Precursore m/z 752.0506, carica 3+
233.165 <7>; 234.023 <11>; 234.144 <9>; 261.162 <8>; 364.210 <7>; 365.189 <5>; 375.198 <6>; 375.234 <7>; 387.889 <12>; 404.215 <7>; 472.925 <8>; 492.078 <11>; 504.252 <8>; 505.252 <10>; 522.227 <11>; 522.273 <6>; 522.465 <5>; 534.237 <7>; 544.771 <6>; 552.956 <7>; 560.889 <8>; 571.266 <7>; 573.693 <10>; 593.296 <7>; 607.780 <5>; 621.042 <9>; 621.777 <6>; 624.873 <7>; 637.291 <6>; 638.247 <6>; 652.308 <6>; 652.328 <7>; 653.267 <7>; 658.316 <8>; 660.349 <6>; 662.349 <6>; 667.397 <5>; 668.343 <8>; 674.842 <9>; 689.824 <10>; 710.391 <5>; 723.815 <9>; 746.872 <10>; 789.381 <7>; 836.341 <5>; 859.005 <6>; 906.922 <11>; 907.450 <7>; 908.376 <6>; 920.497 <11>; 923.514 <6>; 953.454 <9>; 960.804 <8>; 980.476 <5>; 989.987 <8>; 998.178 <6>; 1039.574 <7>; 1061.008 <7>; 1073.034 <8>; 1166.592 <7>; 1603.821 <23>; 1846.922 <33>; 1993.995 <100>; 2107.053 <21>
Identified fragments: 233.165 [a2] | 234.144 [y2] | 261.162 [b2] | 365.189 [y3] | 504.252 [b4-H2O] | 505.252 [b4-NH3] | 522.273 [b4] | 534.237 [y9^2] | 907.450 [y8] | 920.497 [b7] | 1603.821 [y14] | 1846.922 [y16] | 1993.995 [y17] | 2107.053 [y18]
Putative peptide: FLFNELRPAVC[Carbamidomethyl]NDLSIMSK (confidence 0.99)
Formula: C100H160N26O29S2
Calculated monoisotopic mass: 2253.1286 Da
Intensity explained: 41%
Cleavages seen: 10 of 18
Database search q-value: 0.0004
Order not shown by the fragments: L6-R7, P8-V10, N12-I16, S18-K19

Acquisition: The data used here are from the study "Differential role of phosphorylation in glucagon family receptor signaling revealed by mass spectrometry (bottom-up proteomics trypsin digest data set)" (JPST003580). Organism: Homo sapiens. Sample conditions: strain: FreeStyle 293-F; material: cells; treatment: biotinylated GCGR antagonist; dose: 1 µM; time: 10 min. The protease used was trypsin.